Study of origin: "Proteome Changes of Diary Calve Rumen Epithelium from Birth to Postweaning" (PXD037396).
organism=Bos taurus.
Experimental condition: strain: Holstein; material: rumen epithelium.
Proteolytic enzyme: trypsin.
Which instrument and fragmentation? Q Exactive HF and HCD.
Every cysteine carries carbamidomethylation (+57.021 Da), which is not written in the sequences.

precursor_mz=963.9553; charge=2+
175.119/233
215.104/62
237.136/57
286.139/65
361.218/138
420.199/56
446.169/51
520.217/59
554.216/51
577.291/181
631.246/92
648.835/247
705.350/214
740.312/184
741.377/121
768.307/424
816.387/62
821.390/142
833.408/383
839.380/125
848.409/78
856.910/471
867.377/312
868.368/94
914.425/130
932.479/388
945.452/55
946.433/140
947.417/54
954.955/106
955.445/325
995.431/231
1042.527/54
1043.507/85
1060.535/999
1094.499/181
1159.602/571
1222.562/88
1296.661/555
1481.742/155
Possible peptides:
1. VDACGQHVQVQQSESVR, 0.99
Elemental formula: C77H127N27O29S
Precursor mass error: -2.8 ppm
Protein's organism: Bos taurus
Order not shown by the fragments: G5-Q6, S13-E14, S15-V16
Ions assigned: 175.119 y(1), 215.104 b(2), 237.136 int HV, 286.139 b(3), 361.218 y(3), 446.169 b(4), 577.291 y(5), 631.246 b(6), 648.835 y(11) 2+, 705.350 y(6), 740.312 a(7), 741.377 y(13) 2+, 768.307 b(7), 816.387 y(7)-NH3, 821.390 y(14) 2+, 833.408 y(7), 839.380 a(8), 856.910 y(15) 2+, 867.377 b(8), 914.425 y(16) 2+, 932.479 y(8), 954.955 parent-H2O 2+, 955.445 parent-NH3 2+, 995.431 b(9), 1042.527 y(9)-H2O, 1043.507 y(9)-NH3, 1060.535 y(9), 1094.499 b(10), 1159.602 y(10), 1222.562 b(11), 1296.661 y(11), 1481.742 y(13)